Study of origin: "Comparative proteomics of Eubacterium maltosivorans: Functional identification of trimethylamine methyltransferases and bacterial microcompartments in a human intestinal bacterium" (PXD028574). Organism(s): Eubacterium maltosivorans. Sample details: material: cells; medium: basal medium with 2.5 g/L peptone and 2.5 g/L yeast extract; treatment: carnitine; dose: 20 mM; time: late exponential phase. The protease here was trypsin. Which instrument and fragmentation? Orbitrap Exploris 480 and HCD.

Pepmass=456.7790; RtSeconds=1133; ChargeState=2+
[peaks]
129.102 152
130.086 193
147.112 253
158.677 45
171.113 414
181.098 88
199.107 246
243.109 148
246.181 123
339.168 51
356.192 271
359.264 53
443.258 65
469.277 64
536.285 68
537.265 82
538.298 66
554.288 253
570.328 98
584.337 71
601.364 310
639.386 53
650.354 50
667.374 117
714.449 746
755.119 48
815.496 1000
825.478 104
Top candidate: PTINQLVK - 0.99
Modified residues: none
Molecular formula: C41H73N11O12
Precursor mass error: -0.6 ppm
Share of listed intensity explained: 90%
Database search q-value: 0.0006
Precursor neutral mass: 911.543 Da
Identified fragments: 129.102 [y_1-H2O]; 130.086 [y_1-NH3]; 147.112 [y_1]; 171.113 [a_2]; 181.098 [b_2-H2O]; 199.107 [b_2]; 243.109 [NQ internal]; 246.181 [y_2]; 356.192 [INQ internal]; 359.264 [y_3]; 469.277 [INQL internal]; 536.285 [b_5-H2O]; 537.265 [b_5-NH3]; 554.288 [b_5]; 584.337 [y_5-NH3]; 601.364 [y_5]; 650.354 [b_6-NH3]; 667.374 [b_6]; 714.449 [y_6]; 815.496 [y_7]